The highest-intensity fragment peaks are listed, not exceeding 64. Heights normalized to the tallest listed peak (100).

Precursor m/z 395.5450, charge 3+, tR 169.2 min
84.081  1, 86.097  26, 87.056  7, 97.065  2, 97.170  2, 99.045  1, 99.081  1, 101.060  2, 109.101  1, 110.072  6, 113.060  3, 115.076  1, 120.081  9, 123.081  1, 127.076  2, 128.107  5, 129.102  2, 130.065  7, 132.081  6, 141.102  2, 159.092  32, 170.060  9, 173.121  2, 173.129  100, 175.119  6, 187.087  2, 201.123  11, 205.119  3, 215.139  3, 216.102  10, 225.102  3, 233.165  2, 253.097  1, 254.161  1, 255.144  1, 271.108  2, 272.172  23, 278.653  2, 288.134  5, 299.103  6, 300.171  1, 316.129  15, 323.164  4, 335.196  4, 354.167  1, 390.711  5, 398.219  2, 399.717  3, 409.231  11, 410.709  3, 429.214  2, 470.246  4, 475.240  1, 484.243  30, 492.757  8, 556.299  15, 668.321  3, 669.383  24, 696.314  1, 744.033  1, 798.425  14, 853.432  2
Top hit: SLWELFHPR
P(correct): 99%
Lower-ranked matches: none close
PTMs: none
Molecular formula: C57H81N15O13
Theoretical neutral mass: 1183.6138 Da
Bonds covered: 7 of 8
Protein's organism: Drosophila melanogaster
Neutral mass: 1183.613 Da
Peak identities: {"86.097": "Imm-L/I", "110.072": "Imm-H", "120.081": "Imm-F", "159.092": "Imm-W", "173.129": "a(2)", "175.119": "y(1)", "201.123": "b(2)", "205.119": "y(3)++", "254.161": "y(2)-H2O", "255.144": "y(2)-NH3", "272.172": "y(2)", "278.653": "y(4)++", "288.134": "internal WE-CO", "300.171": "internal LW", "316.129": "internal WE", "335.196": "y(5)++", "390.711": "y(6)-H2O++", "398.219": "internal LFH", "399.717": "y(6)++", "409.231": "y(3)", "429.214": "internal LWE", "484.243": "y(7)-NH3++", "492.757": "y(7)++", "556.299": "y(4)", "669.383": "y(5)", "798.425": "y(6)"}

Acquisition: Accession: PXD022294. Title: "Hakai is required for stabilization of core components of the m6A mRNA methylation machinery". The specimen is from Drosophila melanogaster. Sample details: strain: S2R+; material: cells; genotype: control knockdown (lacZ dsRNA). Digestion of the proteins employed trypsin. Fragmentation by HCD; spectra measured on Q Exactive Plus.